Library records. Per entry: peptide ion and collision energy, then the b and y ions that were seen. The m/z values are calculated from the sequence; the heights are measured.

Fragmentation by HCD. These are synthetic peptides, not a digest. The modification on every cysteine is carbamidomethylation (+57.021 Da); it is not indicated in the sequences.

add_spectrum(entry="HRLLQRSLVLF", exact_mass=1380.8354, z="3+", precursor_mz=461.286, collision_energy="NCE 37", ms2={166.0863: (100, "y1"), 279.1703: (6, "y2"), 402.7512: (10, "b6^2"), 446.2672: (27, "b7^2"), 488.3029: (2, "y8^2"), 502.8092: (70, "b8^2"), 544.8450: (3, "y9^2"), 552.3434: (67, "b9^2"), 608.8855: (6, "b10^2"), 648.3940: (2, "b5"), 1004.6112: (4, "b8"), 1103.6796: (2, "b9")})

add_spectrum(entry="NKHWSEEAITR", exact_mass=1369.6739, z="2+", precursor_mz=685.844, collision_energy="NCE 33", ms2={175.1190: (11, "y1"), 243.1452: (18, "b2"), 276.1666: (3, "y2"), 380.2041: (10, "b3"), 389.2507: (2, "y3"), 460.2878: (7, "y4"), 496.2458: (1, "y8^2"), 548.2645: (3, "b9^2"), 564.7753: (95, "y9^2"), 566.2834: (9, "b4"), 589.3304: (8, "y5"), 628.8228: (8, "y10^2"), 653.3154: (2, "b5"), 718.3730: (9, "y6"), 805.4050: (63, "y7"), 911.4006: (2, "b7"), 982.4377: (1, "b8"), 991.4843: (100, "y8"), 1095.5217: (1, "b9"), 1128.5432: (47, "y9")})

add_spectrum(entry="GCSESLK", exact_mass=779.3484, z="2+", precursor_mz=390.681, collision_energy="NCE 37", ms2={147.1128: (100, "y1"), 218.0594: (18, "b2"), 260.1969: (43, "y2"), 347.2289: (59, "y3"), 476.2715: (14, "y4"), 563.3035: (78, "y5")})

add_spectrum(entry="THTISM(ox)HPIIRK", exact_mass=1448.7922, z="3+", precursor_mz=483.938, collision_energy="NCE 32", ms2={147.1128: (5, "y1"), 239.1139: (72, "b2"), 303.2139: (4, "y2"), 313.7210: (47, "y5^2"), 340.1616: (10, "b3"), 382.2505: (9, "y6^2"), 412.6896: (3, "b7^2"), 416.2980: (15, "y3"), 453.2456: (2, "b4"), 455.7682: (3, "y7^2"), 499.2842: (12, "y8^2"), 529.3820: (13, "y4"), 540.2776: (4, "b5"), 555.8262: (7, "y9^2"), 606.3501: (31, "y10^2"), 626.4348: (100, "y5"), 674.8795: (1, "y11^2"), 687.3130: (6, "b6"), 763.4937: (9, "y6"), 824.3719: (3, "b7"), 997.5612: (5, "y8")})

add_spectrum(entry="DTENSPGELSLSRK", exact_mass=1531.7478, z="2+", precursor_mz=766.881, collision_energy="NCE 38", ms2={147.1128: (2, "y1"), 217.0819: (18, "b2"), 303.2139: (4, "y2"), 346.1245: (6, "b3"), 390.2459: (10, "y3"), 416.7480: (1, "y7^2"), 445.2587: (1, "y8^2"), 460.1674: (4, "b4"), 493.7851: (20, "y9^2"), 503.3300: (7, "y4"), 537.3011: (4, "y10^2"), 547.1995: (8, "b5"), 590.3621: (24, "y5"), 594.3226: (1, "y11^2"), 658.8439: (1, "y12^2"), 703.4461: (28, "y6"), 709.3677: (1, "y13^2"), 830.3163: (1, "b8"), 832.4887: (8, "y7"), 889.5101: (23, "y8"), 986.5629: (100, "y9"), 1030.4324: (1, "b10"), 1073.5950: (23, "y10"), 1187.6378: (15, "y11"), 1316.6804: (3, "y12")})

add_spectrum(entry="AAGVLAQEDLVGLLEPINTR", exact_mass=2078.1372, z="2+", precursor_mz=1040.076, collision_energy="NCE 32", ms2={143.0815: (3, "b2"), 175.1190: (10, "y1"), 200.1030: (21, "b3"), 276.1666: (7, "y2"), 299.1714: (30, "b4"), 390.2096: (10, "y3"), 412.2554: (19, "b5"), 483.2926: (13, "b6"), 600.3464: (100, "y5"), 611.3511: (5, "b7"), 729.3890: (29, "y6"), 740.3937: (6, "b8"), 842.4730: (28, "y7"), 855.4207: (11, "b9"), 955.5571: (14, "y8"), 968.5048: (9, "b10"), 1012.5786: (88, "y9"), 1067.5731: (5, "b11"), 1111.6470: (31, "y10"), 1124.5946: (5, "b12"), 1224.7311: (17, "y11"), 1339.7579: (26, "y12"), 1468.8005: (23, "y13"), 1596.8591: (15, "y14"), 1667.8962: (17, "y15"), 1780.9803: (6, "y16")})

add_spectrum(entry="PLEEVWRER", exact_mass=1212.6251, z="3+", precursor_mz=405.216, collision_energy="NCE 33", ms2={175.1190: (23, "y1"), 211.1441: (5, "b2"), 230.6350: (1, "y3^2"), 304.1616: (6, "y2"), 323.6746: (4, "y4^2"), 340.1867: (1, "b3"), 373.2088: (17, "y5^2"), 437.7301: (21, "y6^2"), 455.7427: (1, "b7^2"), 460.2627: (2, "y3"), 469.2293: (2, "b4"), 502.2514: (55, "y7^2"), 558.7935: (100, "y8^2"), 568.2977: (1, "b5"), 646.3420: (3, "y4"), 745.4104: (1, "y5"), 874.4530: (2, "y6"), 1003.4955: (1, "y7")})

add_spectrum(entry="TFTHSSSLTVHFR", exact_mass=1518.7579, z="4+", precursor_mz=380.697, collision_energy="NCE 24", ms2={175.1190: (9, "y1"), 230.1268: (48, "y3^2"), 244.1186: (3, "b4^2"), 249.1234: (13, "b2"), 279.6610: (15, "y4^2"), 287.6346: (1, "b5^2"), 322.1874: (37, "y2"), 330.1848: (21, "y5^2"), 386.7269: (8, "y6^2"), 390.8720: (72, "y10^3"), 424.5546: (100, "y11^3"), 430.2429: (15, "y7^2"), 431.2087: (3, "b8^2"), 459.2463: (97, "y3"), 473.5774: (71, "y12^3"), 473.7589: (16, "y8^2"), 481.7325: (1, "b9^2"), 517.2749: (50, "y9^2"), 558.3147: (43, "y4"), 585.8044: (24, "y10^2"), 636.3282: (3, "y11^2"), 659.3624: (49, "y5"), 748.3260: (1, "b7"), 772.4464: (6, "y6"), 859.4785: (5, "y7"), 861.4101: (6, "b8"), 946.5105: (3, "y8"), 1033.5425: (3, "y9")})

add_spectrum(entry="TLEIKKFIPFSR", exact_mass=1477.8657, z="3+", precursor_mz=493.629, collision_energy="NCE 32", ms2={175.1190: (13, "y1"), 215.1390: (22, "b2"), 253.6397: (24, "y4^2"), 262.1510: (4, "y2"), 344.1816: (6, "b3"), 357.2314: (3, "b6^2"), 409.2194: (14, "y3"), 447.7634: (4, "y7^2"), 457.2657: (1, "b4"), 506.2722: (100, "y4"), 511.8109: (9, "y8^2"), 568.3530: (3, "y9^2"), 619.3562: (11, "y5"), 632.8743: (16, "y10^2"), 689.4163: (5, "y11^2"), 713.4556: (2, "b6"), 766.4246: (21, "y6"), 860.5240: (5, "b7"), 894.5196: (16, "y7"), 973.6081: (3, "b8"), 1022.6146: (3, "y8")})

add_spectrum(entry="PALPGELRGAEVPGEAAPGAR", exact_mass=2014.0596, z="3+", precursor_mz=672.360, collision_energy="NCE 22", ms2={169.0972: (29, "b2"), 175.1190: (1, "y1"), 236.1373: (1, "y5^2"), 282.1812: (37, "b3"), 379.2340: (1, "b4"), 400.2303: (3, "y4"), 413.2143: (31, "y9^2"), 462.7485: (2, "y10^2"), 471.2674: (2, "y5"), 542.3045: (3, "y6"), 546.2958: (5, "b11^2"), 565.2980: (1, "b6"), 591.2991: (2, "y13^2"), 595.8300: (21, "b12^2"), 644.3564: (2, "b13^2"), 671.3471: (1, "y7"), 725.8917: (2, "y15^2"), 728.3686: (3, "y8"), 737.3884: (3, "b15^2"), 772.9070: (1, "b16^2"), 790.4130: (1, "y16^2"), 808.4255: (2, "b17^2"), 818.9237: (4, "y17^2"), 825.4213: (16, "y9"), 867.4501: (100, "y18^2"), 923.9921: (12, "y19^2"), 924.4897: (11, "y10"), 959.5107: (5, "y20^2"), 1091.5844: (1, "b11"), 1190.6528: (9, "b12")})

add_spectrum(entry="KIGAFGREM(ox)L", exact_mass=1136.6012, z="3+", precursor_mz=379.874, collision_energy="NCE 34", ms2={132.1019: (32, "y1"), 242.1863: (15, "b2"), 299.2078: (14, "b3"), 365.7216: (17, "b7^2"), 370.2449: (66, "b4"), 430.2429: (100, "b8^2"), 503.7606: (9, "b9^2"), 517.3133: (3, "b5"), 564.2810: (3, "y4"), 621.3025: (30, "y5"), 768.3709: (2, "y6")})

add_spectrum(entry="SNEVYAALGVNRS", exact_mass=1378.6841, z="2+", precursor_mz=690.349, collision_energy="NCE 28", ms2={202.0822: (33, "b2"), 262.1510: (3, "y2"), 331.1248: (79, "b3"), 376.1939: (13, "y3"), 430.1932: (28, "b4"), 475.2623: (10, "y4"), 475.7563: (1, "y9^2"), 532.2838: (61, "y5"), 593.2566: (6, "b5"), 637.8280: (1, "b12^2"), 645.3679: (35, "y6"), 664.2937: (5, "b6"), 716.4050: (44, "y7"), 735.3308: (7, "b7"), 787.4421: (54, "y8"), 848.4149: (3, "b8"), 905.4363: (1, "b9"), 950.5054: (100, "y9"), 1004.5048: (1, "b10"), 1049.5739: (21, "y10"), 1178.6165: (8, "y11")})

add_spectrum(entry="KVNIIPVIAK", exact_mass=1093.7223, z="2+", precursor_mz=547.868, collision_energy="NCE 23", ms2={147.1128: (24, "y1"), 218.1499: (27, "y2"), 228.1707: (26, "b2"), 527.3552: (39, "y5"), 568.3817: (23, "b5"), 640.4392: (39, "y6"), 764.5029: (20, "b7"), 867.5662: (100, "y8"), 877.5870: (28, "b8"), 948.6241: (25, "b9"), 966.6346: (63, "y9")})